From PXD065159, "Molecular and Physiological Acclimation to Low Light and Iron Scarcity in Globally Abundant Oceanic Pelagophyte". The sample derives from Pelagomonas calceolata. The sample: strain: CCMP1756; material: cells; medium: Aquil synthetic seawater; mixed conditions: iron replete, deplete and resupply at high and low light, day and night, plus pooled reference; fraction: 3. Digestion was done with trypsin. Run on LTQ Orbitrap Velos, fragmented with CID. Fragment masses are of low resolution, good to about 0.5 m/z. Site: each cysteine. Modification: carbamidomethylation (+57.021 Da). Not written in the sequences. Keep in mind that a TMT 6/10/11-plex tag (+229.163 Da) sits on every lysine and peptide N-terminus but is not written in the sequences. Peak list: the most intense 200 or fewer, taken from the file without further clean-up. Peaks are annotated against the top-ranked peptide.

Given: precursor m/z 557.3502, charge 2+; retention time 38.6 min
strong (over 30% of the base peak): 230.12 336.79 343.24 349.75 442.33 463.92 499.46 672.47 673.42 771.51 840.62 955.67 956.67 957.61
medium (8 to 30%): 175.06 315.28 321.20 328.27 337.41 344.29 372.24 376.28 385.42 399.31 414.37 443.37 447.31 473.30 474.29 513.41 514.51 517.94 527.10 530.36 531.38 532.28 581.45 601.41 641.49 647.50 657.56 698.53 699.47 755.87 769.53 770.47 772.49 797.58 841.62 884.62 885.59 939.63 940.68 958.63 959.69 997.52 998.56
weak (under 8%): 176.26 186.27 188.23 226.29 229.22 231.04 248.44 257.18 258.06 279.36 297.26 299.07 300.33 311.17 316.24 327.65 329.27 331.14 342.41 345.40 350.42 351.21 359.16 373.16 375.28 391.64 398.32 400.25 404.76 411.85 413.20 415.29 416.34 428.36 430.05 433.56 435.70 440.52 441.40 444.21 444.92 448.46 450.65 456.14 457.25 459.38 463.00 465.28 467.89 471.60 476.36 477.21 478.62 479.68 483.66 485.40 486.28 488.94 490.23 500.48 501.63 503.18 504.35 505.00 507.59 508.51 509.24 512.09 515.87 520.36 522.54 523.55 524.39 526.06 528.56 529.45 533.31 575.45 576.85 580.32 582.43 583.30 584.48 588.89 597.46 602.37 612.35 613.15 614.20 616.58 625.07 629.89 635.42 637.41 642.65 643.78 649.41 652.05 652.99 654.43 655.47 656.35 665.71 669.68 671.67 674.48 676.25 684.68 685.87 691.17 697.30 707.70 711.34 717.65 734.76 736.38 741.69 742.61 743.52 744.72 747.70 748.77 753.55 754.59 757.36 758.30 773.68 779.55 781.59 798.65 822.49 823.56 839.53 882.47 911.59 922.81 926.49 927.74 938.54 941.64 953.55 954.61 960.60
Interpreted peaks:
175.06 y1+
416.34 y4+
473.30 y5+
601.41 y6+
672.47 y7+
336.79 y7++
771.51 y8+
343.24 b1+
442.33 b2+
513.41 b3+
641.49 b4+
698.53 b5+
769.53 b6+
840.62 b7+
939.63 b8+
328.27 y3-NH3+
399.31 y4-NH3+
823.56 b7-NH3+
315.28 a1+
414.37 a2+
485.40 a3+
400.25 y4-NH3+ isotope
443.37 b2+ isotope
602.37 y6+ isotope
642.65 b4+ isotope
673.42 y7+ isotope
699.47 b5+ isotope
770.47 b6+ isotope
772.49 y8+ isotope
841.62 b7+ isotope
940.68 b8+ isotope
Ranked matches:
1) LVAQGAAVR (confident, 99%)
Formula: C46[13C]4H89N14[15N]O13
Theoretical neutral mass: 1112.6869 Da
Mass error: -0.9 ppm
Share of listed intensity explained: 38%
Bonds covered: 8 of 8
Species: Pelagomonas calceolata
Observed mass: 1112.686 Da